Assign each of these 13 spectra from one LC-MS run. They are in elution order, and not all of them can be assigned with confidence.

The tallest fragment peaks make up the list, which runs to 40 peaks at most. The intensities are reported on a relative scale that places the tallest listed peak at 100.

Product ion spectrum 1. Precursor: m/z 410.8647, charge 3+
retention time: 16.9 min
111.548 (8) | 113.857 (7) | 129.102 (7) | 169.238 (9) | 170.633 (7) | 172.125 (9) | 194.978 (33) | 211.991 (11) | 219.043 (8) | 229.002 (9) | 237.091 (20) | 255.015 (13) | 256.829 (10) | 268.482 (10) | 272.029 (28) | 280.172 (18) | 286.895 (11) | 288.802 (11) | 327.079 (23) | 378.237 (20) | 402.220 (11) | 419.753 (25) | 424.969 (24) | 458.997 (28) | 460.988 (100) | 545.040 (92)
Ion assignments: no ion series assigned
Candidate sequences: not identified

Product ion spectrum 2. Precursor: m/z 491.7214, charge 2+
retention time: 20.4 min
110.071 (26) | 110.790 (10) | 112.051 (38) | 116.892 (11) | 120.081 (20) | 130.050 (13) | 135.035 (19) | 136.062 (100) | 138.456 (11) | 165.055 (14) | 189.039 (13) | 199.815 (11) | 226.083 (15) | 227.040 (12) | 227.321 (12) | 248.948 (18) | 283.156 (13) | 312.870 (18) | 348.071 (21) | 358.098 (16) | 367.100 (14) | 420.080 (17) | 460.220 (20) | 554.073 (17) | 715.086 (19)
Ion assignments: no ion series assigned
Candidate sequences: unknown

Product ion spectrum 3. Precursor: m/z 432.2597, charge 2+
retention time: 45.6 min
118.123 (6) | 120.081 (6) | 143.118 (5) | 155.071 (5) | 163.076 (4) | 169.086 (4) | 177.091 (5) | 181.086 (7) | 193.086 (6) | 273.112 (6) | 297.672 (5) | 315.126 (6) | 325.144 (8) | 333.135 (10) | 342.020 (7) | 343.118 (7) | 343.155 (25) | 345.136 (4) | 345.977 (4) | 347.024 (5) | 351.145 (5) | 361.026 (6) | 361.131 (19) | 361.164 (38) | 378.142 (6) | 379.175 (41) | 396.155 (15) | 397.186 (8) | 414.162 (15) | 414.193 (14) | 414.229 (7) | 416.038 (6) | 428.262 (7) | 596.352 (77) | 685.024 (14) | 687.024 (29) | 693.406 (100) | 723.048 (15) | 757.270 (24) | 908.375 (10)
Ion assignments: no ion series assigned
Candidate sequences: none found

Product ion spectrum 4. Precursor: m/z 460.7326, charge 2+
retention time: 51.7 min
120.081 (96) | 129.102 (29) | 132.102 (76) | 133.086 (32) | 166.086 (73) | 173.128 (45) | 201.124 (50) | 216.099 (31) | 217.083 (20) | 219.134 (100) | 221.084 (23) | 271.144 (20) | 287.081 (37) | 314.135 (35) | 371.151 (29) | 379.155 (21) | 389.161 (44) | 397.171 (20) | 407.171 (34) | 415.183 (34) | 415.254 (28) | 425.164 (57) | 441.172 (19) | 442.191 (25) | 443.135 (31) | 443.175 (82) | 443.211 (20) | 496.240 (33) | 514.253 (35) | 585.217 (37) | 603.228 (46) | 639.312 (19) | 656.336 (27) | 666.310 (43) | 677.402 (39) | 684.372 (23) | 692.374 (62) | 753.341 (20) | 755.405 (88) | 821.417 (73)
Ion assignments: y1 +L at 132.102, y2 +S at 219.134, b4 at 415.183, b5 +V at 514.253, y2-H2O at 201.124, b4-H2O at 397.171, b5-H2O at 496.240, int(PSE) at 314.135
Candidate sequences:
1. TPSEVSTSL (0.90)
Bonds covered: 4 of 8
Protein match: Mucin-17 (MUC17, Q685J3)
Organism: Homo sapiens
Order not shown by the fragments: T1-E4, S6-T7

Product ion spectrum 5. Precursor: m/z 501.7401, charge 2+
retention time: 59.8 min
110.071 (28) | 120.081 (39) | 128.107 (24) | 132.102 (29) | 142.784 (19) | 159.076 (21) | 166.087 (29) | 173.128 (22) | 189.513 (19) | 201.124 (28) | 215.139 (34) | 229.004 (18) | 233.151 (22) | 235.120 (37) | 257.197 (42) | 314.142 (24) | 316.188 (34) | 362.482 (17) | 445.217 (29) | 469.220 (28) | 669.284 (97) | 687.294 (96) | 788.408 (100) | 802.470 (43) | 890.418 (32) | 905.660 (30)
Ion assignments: y1 +L at 132.102, y3 +PS at 316.188, b2 +HP at 235.120, b4 +YA at 469.220, b6 +MS at 687.294, y2-H2O at 201.124, b6-H2O at 669.284, imm(H) at 110.071
Candidate sequences:
1. HPYAMSPSL (0.85)
2. another sequence or form (0.15)
Bonds covered: 4 of 8
Protein match: Atrophin-1 (ATN1, P54259)
Organism: Homo sapiens
Order not shown by the fragments: H1-P2, Y3-A4, M5-S6, P7-S8

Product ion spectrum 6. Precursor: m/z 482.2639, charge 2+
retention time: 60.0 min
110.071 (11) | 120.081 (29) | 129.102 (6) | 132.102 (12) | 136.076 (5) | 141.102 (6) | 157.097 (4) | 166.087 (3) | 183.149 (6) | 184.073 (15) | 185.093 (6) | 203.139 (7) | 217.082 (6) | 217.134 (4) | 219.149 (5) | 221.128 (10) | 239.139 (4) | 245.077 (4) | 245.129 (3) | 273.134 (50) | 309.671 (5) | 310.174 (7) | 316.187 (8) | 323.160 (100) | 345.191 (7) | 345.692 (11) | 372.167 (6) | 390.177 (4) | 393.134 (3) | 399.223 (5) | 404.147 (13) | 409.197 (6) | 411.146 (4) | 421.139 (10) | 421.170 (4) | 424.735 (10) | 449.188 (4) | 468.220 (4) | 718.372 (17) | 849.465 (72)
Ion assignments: no ion series assigned
Candidate sequences: unassigned

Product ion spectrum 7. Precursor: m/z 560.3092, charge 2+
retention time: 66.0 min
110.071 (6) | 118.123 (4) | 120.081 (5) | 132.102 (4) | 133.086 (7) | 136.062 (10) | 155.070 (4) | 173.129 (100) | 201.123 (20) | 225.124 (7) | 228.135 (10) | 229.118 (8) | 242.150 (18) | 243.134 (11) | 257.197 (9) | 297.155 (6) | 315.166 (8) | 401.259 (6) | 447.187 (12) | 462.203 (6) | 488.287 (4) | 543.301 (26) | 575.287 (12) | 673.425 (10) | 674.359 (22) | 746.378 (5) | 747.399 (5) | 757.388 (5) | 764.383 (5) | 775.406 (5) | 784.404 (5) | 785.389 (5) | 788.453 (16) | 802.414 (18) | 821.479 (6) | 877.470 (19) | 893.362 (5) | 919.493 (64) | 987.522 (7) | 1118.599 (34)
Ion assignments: y6 at 673.425, y7 +D at 788.453, y8 +M at 919.493, b2 +TV at 201.123, b4 +MD at 447.187, b7 +SKI at 775.406, y2-H2O at 228.135, y2-NH3 at 229.118, b7-H2O at 757.388, a2 at 173.129, int(MDSK) at 462.203
Candidate sequences:
1. TVMDSKIVQV (0.90)
Bonds covered: 4 of 9
Order not shown by the fragments: T1-V2, S5-I7, V8-V10

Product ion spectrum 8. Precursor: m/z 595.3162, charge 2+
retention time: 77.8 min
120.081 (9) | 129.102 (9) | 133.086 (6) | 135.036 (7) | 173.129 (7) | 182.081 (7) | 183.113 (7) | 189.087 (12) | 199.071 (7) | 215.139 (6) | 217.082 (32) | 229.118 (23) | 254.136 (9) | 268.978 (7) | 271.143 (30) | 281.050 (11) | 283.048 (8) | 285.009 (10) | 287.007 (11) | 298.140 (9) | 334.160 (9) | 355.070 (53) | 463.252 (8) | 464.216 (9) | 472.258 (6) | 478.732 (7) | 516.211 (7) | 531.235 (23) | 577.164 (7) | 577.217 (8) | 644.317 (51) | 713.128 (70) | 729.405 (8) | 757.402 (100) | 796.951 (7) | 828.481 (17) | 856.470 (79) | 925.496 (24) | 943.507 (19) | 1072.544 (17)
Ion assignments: y3 +SEV at 334.160, b4 at 531.235, b5 +I at 644.317, b6 +I at 757.402, b7 +V at 856.470, b8 +S at 943.507, b8(2+) at 472.258, b9 +E at 1072.544, y2-H2O at 229.118, b8-H2O at 925.496, b8-H2O(2+) at 463.252, a6 at 729.405, a7 at 828.481, int(SE-CO) at 189.087, int(SE-H2O) at 199.071, int(SE) at 217.082
Candidate sequences:
1. RQMDIIVSEV (0.95)
Bonds covered: 6 of 9
Protein match: DNA-directed RNA polymerase II subunit RPB2 (POLR2B, P30876)
Organism: Homo sapiens
Order not shown by the fragments: R1-D4

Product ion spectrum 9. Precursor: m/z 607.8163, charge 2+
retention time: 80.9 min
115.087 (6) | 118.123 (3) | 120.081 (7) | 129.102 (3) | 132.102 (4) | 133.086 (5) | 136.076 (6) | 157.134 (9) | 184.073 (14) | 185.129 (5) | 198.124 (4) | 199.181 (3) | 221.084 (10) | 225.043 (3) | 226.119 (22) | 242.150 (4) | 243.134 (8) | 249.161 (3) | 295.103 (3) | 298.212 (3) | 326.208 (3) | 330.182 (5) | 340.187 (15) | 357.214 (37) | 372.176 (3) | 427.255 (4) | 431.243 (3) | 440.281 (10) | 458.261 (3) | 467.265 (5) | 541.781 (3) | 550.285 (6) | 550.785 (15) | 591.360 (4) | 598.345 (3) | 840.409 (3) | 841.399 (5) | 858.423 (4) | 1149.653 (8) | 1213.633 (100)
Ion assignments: y1 +L at 132.102, y3 +PQ at 357.214, y4 +T at 458.261, b2 +AL at 185.129, b3 +L at 298.212, b4 +E at 427.255, b8 at 858.423, y2-H2O at 242.150, y2-NH3 at 243.134, y3-NH3 at 340.187, b8-H2O at 840.409, b8-NH3 at 841.399, a2 at 157.134, int(LEE) at 372.176
Candidate sequences:
1. ALLEENSTPQL (0.98)
Bonds covered: 6 of 10
Protein match: Polyamine deacetylase HDAC10 (HDAC10, Q969S8)
Organism: Homo sapiens
Order not shown by the fragments: A1-L2, E5-S7, P9-Q10

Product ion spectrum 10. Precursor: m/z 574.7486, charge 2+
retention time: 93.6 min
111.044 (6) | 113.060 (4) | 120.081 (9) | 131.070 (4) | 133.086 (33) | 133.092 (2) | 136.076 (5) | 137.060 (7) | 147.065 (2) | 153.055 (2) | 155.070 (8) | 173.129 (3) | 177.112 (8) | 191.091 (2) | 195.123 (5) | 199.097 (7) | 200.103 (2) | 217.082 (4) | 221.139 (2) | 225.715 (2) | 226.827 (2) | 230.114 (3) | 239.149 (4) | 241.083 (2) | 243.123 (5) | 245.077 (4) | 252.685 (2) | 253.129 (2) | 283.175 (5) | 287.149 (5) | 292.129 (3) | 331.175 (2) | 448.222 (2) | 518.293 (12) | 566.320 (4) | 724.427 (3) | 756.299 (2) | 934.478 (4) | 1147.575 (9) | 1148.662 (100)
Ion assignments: no ion series assigned
Candidate sequences: no reliable match

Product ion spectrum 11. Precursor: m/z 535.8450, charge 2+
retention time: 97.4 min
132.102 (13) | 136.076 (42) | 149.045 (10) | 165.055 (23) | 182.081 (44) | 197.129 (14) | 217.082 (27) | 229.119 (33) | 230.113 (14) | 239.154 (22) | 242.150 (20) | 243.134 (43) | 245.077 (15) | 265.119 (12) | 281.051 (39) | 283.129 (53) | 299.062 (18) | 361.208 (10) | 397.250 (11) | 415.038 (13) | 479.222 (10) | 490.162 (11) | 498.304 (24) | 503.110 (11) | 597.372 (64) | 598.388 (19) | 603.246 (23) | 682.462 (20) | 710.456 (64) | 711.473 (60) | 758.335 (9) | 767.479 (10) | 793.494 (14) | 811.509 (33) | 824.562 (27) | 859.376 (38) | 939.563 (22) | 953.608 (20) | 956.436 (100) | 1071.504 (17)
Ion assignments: b5 at 598.388, b6 +I at 711.473, b7 +L at 824.562, b8 +E at 953.608, y2-H2O at 229.119, y6-H2O at 682.462
Candidate sequences:
1. IKEVKILEV (0.30)
2. DILKKILDI (0.20)
3. KILSGVILEV (0.20)
4. IEVLKKIDI (0.10)
5. another sequence or form (0.20)
More than one sequence is compatible with the scan.

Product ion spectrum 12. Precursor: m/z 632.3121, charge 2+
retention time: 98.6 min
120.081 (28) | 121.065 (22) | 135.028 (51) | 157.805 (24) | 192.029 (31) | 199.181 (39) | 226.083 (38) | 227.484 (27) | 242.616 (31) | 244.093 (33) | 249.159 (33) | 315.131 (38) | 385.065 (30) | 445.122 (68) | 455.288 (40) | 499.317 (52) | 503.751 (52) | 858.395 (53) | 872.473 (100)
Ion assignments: no ion series assigned
Candidate sequences: unknown

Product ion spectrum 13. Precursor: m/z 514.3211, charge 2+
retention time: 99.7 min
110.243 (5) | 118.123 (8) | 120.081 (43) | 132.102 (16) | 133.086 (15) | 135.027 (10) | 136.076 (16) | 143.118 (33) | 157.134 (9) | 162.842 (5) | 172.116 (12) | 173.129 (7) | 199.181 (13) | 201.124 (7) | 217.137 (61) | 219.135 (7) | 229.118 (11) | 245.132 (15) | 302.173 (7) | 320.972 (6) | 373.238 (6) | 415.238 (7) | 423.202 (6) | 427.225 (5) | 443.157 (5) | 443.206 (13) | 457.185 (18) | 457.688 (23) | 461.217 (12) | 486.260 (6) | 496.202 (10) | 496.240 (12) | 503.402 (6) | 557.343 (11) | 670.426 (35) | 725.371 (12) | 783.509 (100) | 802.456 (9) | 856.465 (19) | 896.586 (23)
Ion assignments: y3 +PSV at 302.173, y5 +RV at 557.343, y6 +I at 670.426, y7 +I at 783.509, y8 +L at 896.586, b2 +ML at 245.132, a2 at 217.137
Candidate sequences:
1. MLIIRVPSV (0.95)
Bonds covered: 5 of 8
Protein match: GREB1-like protein (GREB1L, Q9C091)
Organism: Homo sapiens
Order not shown by the fragments: R5-V6, P7-V9

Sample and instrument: The sample originates from Homo sapiens. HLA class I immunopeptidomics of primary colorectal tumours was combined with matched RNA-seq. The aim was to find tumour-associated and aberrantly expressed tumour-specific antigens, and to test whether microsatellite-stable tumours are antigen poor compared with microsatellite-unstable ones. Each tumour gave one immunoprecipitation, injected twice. Sample details: material: primary tumor tissue (rectum); clinical group: rectum adenocarcinoma; extract: HLA class I peptides (W6/32 immunoprecipitation). Digestion enzyme: none used. Mass spectrometer: Orbitrap Ascend.